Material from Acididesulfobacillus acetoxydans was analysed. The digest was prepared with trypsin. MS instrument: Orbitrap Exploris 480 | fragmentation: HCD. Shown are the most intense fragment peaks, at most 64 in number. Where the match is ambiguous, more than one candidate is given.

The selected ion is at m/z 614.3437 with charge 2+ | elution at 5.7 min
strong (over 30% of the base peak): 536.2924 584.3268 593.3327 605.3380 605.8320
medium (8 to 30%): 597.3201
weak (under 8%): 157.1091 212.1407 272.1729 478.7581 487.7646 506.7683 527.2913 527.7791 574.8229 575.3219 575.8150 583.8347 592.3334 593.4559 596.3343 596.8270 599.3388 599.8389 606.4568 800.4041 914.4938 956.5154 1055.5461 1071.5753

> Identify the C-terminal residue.
Arginine, written R.

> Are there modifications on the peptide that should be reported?
No modifications to list.

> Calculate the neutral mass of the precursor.
Take the m/z, subtract 1.00728, multiply what remains by 2, and you get 1226.673 Da.

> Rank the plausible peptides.
1. RPQMSTVRPR (99%)

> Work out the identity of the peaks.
{"157.1091": "y1-H2O", "272.1729": "y2", "478.7581": "b8^2", "487.7646": "y8^2", "527.2913": "b9^2", "527.7791": "y9-NH3^2", "536.2924": "y9^2", "605.3380": "p-H2O^2", "605.8320": "p-NH3^2", "800.4041": "b7", "956.5154": "b8", "1071.5753": "y9"}

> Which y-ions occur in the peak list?
y2, y8 and y9.

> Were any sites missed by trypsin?
None present.

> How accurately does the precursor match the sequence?
Taking 614.3406 as the calculated m/z, the error equals +5.1 ppm.

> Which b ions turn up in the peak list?
b7, b8 and b9.